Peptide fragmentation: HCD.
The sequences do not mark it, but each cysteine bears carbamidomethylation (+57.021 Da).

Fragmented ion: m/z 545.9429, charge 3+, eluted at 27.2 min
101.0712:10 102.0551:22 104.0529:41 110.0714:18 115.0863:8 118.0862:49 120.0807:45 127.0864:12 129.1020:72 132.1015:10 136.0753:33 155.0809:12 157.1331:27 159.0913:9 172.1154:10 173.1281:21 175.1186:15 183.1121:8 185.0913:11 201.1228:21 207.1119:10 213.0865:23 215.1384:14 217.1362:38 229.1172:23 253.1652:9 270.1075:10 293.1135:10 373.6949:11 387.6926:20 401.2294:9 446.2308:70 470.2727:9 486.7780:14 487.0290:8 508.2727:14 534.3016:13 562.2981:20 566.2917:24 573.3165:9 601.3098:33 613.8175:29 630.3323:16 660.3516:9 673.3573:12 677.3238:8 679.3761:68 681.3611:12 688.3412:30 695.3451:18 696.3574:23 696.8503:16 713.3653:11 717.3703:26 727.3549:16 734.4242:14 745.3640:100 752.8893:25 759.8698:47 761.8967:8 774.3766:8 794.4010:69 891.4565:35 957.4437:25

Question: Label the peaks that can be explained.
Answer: 118.0862 -> y1 +V, 566.2917 -> y4 +RYE, 679.3761 -> y5 +L, 794.4010 -> y6 +D, 891.4565 -> y7 +P, 446.2308 -> y7^2+, 752.8893 -> y13^2+, 401.2294 -> b3 +MIR, 601.3098 -> b5 +AE, 688.3412 -> b6 +S, 745.3640 -> b7 +G, 957.4437 -> b9 +PD, 613.8175 -> b11^2+ +LR, 695.3451 -> b12^2+ +Y, 759.8698 -> b13^2+ +E, 229.1172 -> y2-18, 727.3549 -> b7-18, 217.1362 -> a2, 573.3165 -> a5, 660.3516 -> a6, 717.3703 -> a7, 127.0864 -> int GP-28, 155.0809 -> int GP, 185.0913 -> int PD-28, 213.0865 -> int PD, 270.1075 -> int GPD, 293.1135 -> int YE, 470.2727 -> int IRAE, 562.2981 -> int LRYE, 774.3766 -> int PDLRYE, 102.0551 -> immonium E, 104.0529 -> immonium M, 136.0753 -> immonium Y

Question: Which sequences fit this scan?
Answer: MIRAESGPDLRYEV
Conf.: 99%

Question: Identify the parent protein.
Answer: Desmoplakin (DSP, P15924), residues 17 to 30.